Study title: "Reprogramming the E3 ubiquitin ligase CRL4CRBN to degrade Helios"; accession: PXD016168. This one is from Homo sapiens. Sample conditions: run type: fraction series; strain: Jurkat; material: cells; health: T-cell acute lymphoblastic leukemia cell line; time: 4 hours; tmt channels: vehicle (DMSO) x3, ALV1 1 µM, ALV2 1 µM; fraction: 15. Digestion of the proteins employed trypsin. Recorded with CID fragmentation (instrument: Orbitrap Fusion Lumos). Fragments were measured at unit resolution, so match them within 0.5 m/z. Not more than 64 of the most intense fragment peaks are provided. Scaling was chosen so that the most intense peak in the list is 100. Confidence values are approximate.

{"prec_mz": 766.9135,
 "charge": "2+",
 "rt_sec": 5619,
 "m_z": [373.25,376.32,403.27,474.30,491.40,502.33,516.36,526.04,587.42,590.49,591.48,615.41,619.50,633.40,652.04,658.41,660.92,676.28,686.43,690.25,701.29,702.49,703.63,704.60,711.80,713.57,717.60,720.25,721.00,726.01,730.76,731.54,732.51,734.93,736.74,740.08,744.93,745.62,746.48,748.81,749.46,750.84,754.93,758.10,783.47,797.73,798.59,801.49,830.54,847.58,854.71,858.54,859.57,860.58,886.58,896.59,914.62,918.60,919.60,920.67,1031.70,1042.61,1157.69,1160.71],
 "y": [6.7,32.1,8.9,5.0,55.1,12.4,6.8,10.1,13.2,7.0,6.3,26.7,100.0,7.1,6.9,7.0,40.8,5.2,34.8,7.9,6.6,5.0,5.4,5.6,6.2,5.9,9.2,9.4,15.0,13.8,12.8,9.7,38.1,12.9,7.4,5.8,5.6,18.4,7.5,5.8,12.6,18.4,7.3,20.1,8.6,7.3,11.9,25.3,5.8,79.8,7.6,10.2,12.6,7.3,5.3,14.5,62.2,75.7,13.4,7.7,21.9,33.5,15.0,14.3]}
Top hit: VLC[Carbamidomethyl]ELADLQDK[TMT6plex]
Estimated probability: 99%
Molecular formula: C63[13C]4H114N15[15N]O22S
Mass error: +0.4 ppm
Explained intensity: 70%
Cleavages seen: 10 of 10
Protein: T-complex protein 1 subunit alpha (TCP1, P17987)
Protein's organism: Homo sapiens
Measured neutral mass: 1531.812 Da
Residues the ladder does not order: none
Annotated peaks:
mz,ion
373.25,b3
376.32,y1
491.40,y2
502.33,b4
516.36,y7^2
587.42,a5
615.41,b5
619.50,y3
658.41,a6
660.92,y9^2
686.43,b6
717.60,y10^2
732.51,y4
758.10,parent-H2O^2
783.47,b7-H2O
801.49,b7
830.54,y5-NH3
847.58,y5
886.58,a8
896.59,b8-H2O
914.62,b8
918.60,y6
919.60,y6+i
1031.70,y7
1042.61,b9
1157.69,b10
1160.71,y8